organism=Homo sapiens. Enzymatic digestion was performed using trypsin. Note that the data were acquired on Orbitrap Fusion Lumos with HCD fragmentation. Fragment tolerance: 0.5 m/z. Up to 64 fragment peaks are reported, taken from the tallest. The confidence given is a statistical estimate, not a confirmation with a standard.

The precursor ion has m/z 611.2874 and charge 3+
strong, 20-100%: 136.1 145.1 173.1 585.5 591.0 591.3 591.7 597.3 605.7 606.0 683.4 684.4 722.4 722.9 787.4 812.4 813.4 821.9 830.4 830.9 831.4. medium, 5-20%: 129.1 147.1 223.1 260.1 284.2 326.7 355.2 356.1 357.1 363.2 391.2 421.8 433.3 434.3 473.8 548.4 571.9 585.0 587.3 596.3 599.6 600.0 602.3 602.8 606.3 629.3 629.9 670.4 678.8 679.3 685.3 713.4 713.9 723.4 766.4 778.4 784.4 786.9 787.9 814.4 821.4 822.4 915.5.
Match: [Carbamyl]-ESESVDKVMDQKEHK
Estimated confidence: 0.85
Modified residues: carbamylation on the N-terminus; Elemental formula: C74H122N22O30S; Monoisotopic mass: 1830.8418 Da; Mass error: -0.8 ppm; From protein: Heterogeneous nuclear ribonucleoprotein D0 (HNRNPD, Q14103); Taxon: Homo sapiens; Measured neutral mass: 1830.840 Da; Stretches of unproven order: K7-V8, D10-E13
Fragment annotation: 147.1 y_1 +K | 284.2 y_2 +H | 784.4 y_6 | 915.5 y_7 +M | 571.9 y_9 2+ +KV | 629.3 y_10 2+ +D | 678.8 y_11 2+ +V | 722.4 y_12 2+ +S | 786.9 y_13 2+ +E | 830.9 y_14 2+ +S | 173.1 b_1 +[Carbamyl]-E | 260.1 b_2 +S | 129.1 y_1-H2O | 145.1 a_1